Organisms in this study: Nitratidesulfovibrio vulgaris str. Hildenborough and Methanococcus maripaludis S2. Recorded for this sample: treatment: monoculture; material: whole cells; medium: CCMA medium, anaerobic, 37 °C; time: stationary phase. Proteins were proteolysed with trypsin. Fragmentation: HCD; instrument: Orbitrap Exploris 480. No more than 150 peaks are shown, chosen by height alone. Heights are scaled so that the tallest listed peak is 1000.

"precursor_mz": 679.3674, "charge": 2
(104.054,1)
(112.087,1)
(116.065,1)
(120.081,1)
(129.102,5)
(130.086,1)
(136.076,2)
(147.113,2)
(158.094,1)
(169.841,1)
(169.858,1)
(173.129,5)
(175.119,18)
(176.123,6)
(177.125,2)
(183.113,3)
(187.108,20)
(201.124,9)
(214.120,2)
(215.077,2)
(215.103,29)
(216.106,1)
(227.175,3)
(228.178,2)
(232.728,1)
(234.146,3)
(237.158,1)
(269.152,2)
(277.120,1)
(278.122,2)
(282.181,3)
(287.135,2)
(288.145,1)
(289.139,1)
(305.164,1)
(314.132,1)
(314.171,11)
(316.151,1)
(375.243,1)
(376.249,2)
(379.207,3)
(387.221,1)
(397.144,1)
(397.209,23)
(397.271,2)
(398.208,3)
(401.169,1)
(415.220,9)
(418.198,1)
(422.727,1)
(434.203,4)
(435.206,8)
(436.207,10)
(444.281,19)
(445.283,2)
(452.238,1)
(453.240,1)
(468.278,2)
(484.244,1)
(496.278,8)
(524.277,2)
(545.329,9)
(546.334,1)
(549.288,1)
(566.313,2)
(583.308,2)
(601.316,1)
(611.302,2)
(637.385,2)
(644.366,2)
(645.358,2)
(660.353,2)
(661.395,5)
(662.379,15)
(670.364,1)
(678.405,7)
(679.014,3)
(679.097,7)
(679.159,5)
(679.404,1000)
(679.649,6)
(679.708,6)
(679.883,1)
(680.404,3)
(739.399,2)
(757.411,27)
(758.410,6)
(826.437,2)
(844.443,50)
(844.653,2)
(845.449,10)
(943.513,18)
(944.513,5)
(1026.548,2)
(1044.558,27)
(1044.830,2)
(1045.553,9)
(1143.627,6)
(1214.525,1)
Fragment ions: y1-H2O = 129.102, y1-NH3 = 130.086, y1 = 147.113, internal-VT-CO = 173.129, internal-VT-H2O = 183.113, a2 = 187.108, internal-VT = 201.124, b2 = 215.103, b2 M+1 = 216.106, y2 = 234.146, b3 = 314.171, y7++ = 379.207, b4-H2O = 397.209, b4-H2O M+1 = 398.208, internal-SPDT = 401.169, b4 = 415.220, y8++ = 422.727, y4 = 444.281, y4 M+1 = 445.283, b5-H2O = 496.278, y5 = 545.329, y5 M+1 = 546.334, b6-H2O = 583.308, b6 = 601.316, internal-PDTPIS = 611.302, y6 = 660.353, p-H2O++ = 670.364, y7-H2O = 739.399, y7 = 757.411, y7 M+1 = 758.410, y8-H2O = 826.437, y8 = 844.443, y8 M+1 = 845.449, y9 = 943.513, y9 M+1 = 944.513, y10-H2O = 1026.548, y10 = 1044.558, y10 M+1 = 1045.553, y11 = 1143.627
First choice: DVVTVSPDTPISK
Estimated probability: 99%
PTMs: none
Theoretical neutral mass: 1356.7137 Da
Explained intensity: 23%
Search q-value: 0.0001
Measured neutral mass: 1356.720 Da
Order taken from the database: D1-V2, P10-I11